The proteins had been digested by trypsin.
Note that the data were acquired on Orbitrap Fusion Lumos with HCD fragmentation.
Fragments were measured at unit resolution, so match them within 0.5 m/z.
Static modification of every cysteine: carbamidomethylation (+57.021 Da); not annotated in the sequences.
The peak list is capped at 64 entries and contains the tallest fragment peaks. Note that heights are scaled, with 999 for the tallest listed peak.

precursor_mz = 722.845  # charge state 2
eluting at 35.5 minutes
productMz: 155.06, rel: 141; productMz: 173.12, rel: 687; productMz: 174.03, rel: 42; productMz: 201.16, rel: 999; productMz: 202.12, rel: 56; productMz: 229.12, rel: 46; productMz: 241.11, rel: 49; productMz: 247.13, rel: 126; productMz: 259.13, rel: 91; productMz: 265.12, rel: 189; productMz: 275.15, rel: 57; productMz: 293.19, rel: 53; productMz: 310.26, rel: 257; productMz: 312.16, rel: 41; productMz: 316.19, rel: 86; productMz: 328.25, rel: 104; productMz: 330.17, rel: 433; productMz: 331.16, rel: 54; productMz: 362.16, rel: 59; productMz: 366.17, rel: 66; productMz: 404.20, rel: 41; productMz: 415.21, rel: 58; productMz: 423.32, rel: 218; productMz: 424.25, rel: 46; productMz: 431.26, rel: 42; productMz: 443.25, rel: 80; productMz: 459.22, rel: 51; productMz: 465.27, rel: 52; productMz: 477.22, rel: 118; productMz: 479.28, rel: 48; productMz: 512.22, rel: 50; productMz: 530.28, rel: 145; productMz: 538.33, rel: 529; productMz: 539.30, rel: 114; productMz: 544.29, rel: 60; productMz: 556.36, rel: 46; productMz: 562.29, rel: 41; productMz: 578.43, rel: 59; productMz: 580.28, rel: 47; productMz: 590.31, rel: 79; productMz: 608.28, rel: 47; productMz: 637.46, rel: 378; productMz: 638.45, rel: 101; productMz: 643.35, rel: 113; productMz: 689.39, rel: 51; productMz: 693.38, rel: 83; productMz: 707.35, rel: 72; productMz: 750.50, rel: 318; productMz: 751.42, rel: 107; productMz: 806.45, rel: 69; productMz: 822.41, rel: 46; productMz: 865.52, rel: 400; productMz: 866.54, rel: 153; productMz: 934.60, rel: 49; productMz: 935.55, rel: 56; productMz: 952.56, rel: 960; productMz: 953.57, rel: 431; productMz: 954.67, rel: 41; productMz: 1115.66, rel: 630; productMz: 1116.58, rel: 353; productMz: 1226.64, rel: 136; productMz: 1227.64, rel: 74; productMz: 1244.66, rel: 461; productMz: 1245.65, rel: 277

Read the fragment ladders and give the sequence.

Neutral mass 1443.675 Da (precursor m/z 722.845, 2+).

In the y series, reading runs from the C-terminus and begins at water plus a proton (19.018):
y2 310.26: +291.24 = a gap consistent with C(+57.02) + M, or K/Q + Y
y3 423.32: +113.06 = L/I
y4 538.33: +115.01 = D
y5 637.46: +99.13 = V
y6 750.50: +113.04 = L/I
y7 865.52: +115.02 = D
y8 952.56: +87.04 = S
y9 1115.66: +163.10 = Y
y10 1244.66: +129.00 = E
Subtract the last y ion from the whole peptide (MH+): 200.02 = a gap consistent with A + E, or L/I + S, or T + V

Starting from a proton (1.007), the b series reads from the N-terminus:
b2 201.16: +200.15 = a gap consistent with A + E, or L/I + S, or T + V
b3 330.17: +129.01 = E
b5 580.28: +250.11 = a gap consistent with H + L/I, or S + Y

The steps fix [200.15]EYSDLVDL[291.24], where a mass stands for residues that they leave open. Mass does not tell L from I, so L stands for either.

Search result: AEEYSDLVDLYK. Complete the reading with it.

200.15 = AE (calculated 200.080)
291.24 = YK (calculated 291.158)
Whole peptide: calculated 1443.677 Da, measured 1443.675.

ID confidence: 0.99
Marked peaks: 173.12 = a2, 201.16 = b2, 293.19 = y2-NH3, 310.26 = y2, 312.16 = b3-H2O, 330.17 = b3, 423.32 = y3, 424.25 = y3 isotope, 465.27 = a4, 477.22 = y8++, 538.33 = y4, 539.30 = y4 isotope, 562.29 = b5-H2O, 580.28 = b5, 637.46 = y5, 638.45 = y5 isotope, 750.50 = y6, 751.42 = y6 isotope, 865.52 = y7, 866.54 = y7 isotope, 934.60 = y8-H2O, 935.55 = y8-NH3, 952.56 = y8, 953.57 = y8 isotope, 1115.66 = y9, 1116.58 = y9 isotope, 1226.64 = y10-H2O, 1244.66 = y10, 1245.65 = y10 isotope